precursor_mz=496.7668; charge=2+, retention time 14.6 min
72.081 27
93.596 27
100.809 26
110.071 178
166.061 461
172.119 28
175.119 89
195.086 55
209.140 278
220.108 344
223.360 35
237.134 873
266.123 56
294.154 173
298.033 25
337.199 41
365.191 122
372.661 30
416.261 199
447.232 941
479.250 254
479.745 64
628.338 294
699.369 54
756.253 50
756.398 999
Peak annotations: 175.119 y1 +R | 416.261 y4 +AAV | 628.338 y6 +PD | 699.369 y7 +A | 756.398 y8 +G | 447.232 y9^2 +H | 237.134 b2 +VH | 294.154 b3 +G | 365.191 b4 +A | 209.140 a2 | 337.199 a4 | 195.086 internal-HG | 266.123 internal-HGA | 72.081 V immonium | 110.071 H immonium
Suggested sequence: VHGAPDAAVR (prob. 0.99)
Modified residues: none
Molecular formula: C42H69N15O13
Matched intensity: 77%
Bonds covered: 6 of 9
Order not fixed by the main ion series: P5-D6, A7-V9

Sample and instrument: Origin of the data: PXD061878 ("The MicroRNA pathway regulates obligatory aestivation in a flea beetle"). Sample from Psylliodes chrysocephalus. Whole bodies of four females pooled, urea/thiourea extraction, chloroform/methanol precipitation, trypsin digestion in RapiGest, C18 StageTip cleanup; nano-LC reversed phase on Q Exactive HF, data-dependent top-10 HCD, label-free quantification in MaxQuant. Conditions of this sample: material: whole body, adult females (pool of 4). Cleavage enzyme: trypsin. MS/MS fragmentation: HCD.